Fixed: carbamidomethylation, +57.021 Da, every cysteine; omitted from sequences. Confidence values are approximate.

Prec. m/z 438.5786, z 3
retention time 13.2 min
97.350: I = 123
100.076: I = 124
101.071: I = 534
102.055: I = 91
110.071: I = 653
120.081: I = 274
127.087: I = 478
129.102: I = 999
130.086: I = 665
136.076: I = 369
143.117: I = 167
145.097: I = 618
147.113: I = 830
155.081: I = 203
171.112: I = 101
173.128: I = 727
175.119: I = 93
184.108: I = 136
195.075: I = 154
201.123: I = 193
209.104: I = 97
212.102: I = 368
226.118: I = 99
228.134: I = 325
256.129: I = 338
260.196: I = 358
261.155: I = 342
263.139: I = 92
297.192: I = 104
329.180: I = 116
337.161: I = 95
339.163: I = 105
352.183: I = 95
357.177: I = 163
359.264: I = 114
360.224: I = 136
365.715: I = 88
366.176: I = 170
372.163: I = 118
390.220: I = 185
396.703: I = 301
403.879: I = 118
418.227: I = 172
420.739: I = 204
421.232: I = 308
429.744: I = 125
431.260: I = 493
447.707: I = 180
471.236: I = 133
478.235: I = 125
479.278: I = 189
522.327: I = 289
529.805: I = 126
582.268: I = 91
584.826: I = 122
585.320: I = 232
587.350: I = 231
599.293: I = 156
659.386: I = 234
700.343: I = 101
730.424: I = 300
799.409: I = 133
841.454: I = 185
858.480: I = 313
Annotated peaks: 100.076 a1+ | 101.071 imm Q | 110.071 imm H | 129.102 y1-H2O+ | 130.086 y1-NH3+ | 136.076 imm Y | 147.113 y1+ | 173.128 int(TV-CO) | 201.123 int(TV) | 209.104 int(AH) | 228.134 a2+ | 256.129 b2+ | 260.196 y2+ | 263.139 int(YV) | 329.180 a3+ | 337.161 int(QAH) | 339.163 b3-H2O+ | 357.177 b3+ | 359.264 y3+ | 365.715 y6++ | 372.163 int(AHY) | 396.703 b7++ | 421.232 y7-NH3++ | 429.744 y7++ | 471.236 int(AHYV) | 478.235 b8++ | 479.278 y8++ | 522.327 y4+ | 529.805 y9++ | 584.826 y10-H2O++ | 585.320 y10-NH3++ | 659.386 y5+ | 730.424 y6+ | 841.454 y7-NH3+ | 858.480 y7+
Matches:
1) [+26.0157]-TQTVQAHYVLK (prob. 80%)
2) something else (prob. 20%)
Measured neutral mass: 1312.714 Da

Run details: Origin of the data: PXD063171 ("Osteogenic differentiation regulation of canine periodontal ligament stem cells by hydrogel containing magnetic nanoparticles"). The sample was obtained from Canis lupus lupus. Proteins extracted in urea/TEAB with protease inhibitor (EasyPep kit), reduced with TCEP, alkylated with iodoacetamide, digested 3 h, cleaned up, dried and resuspended in 0.1% formic acid; analysed on a Q Exactive. Recorded for this sample: material: periodontal ligament stem cells. Enzyme: trypsin. The measurements were made on Q Exactive.